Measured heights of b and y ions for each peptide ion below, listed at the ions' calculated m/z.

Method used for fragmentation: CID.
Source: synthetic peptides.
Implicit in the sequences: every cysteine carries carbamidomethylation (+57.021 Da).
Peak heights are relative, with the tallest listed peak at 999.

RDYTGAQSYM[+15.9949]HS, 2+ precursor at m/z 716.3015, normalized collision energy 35
243.1088; 163 (y2)
272.1353; 74 (b2)
332.6561; 2 (b6^2+)
390.1442; 97 (y3)
420.1713; 7 (y7^2+)
435.1987; 50 (b3)
440.2014; 13 (b8^2+)
448.6820; 21 (y8^2+)
499.2058; 13 (y9^2+)
521.7331; 7 (b9^2+)
536.2463; 81 (b4)
553.2075; 76 (y4)
593.2678; 65 (b5)
595.2507; 56 (b10^2+)
640.2396; 255 (y5)
663.7802; 999 (b11^2+)
664.3049; 999 (b6)
768.2981; 45 (y6)
792.3635; 328 (b7)
839.3352; 28 (y7)
879.3955; 165 (b8)
896.3567; 74 (y8)
997.4044; 63 (y9)
1042.4589; 380 (b9)
1160.4677; 86 (y10)
1189.4943; 622 (b10)
1275.4946; 18 (y11)

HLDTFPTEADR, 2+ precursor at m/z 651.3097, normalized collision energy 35
251.1503; 307 (b2)
290.1459; 3 (y2)
296.1403; 1 (y5^2+)
344.6667; 7 (y6^2+)
356.1767; 1 (b6^2+)
361.1830; 46 (y3)
366.1772; 85 (b3)
418.2009; 1 (y7^2+)
467.2249; 49 (b4)
471.2218; 1 (b8^2+)
490.2256; 10 (y4)
506.7404; 1 (b9^2+)
526.2382; 1 (y9^2+)
564.2538; 1 (b10^2+)
582.7802; 5 (y10^2+)
591.2733; 18 (y5)
614.2933; 176 (b5)
688.3260; 479 (y6)
711.3461; 6 (b6)
812.3937; 7 (b7)
835.3945; 175 (y7)
936.4421; 287 (y8)
941.4363; 43 (b8)
1012.4734; 9 (b9)
1051.4691; 999 (y9)
1127.5004; 94 (b10)
1164.5531; 194 (y10)

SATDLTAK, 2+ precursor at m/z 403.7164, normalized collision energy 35
147.1128; 14 (y1)
159.0764; 257 (b2)
216.6445; 2 (y4^2+)
218.1499; 15 (y2)
260.1241; 39 (b3)
274.1579; 8 (y5^2+)
319.1976; 29 (y3)
324.6818; 49 (y6^2+)
360.2003; 16 (y7^2+)
375.1510; 34 (b4)
432.2816; 21 (y4)
488.2351; 16 (b5)
547.3086; 101 (y5)
589.2828; 11 (b6)
648.3563; 999 (y6)
660.3199; 24 (b7)
719.3934; 10 (y7)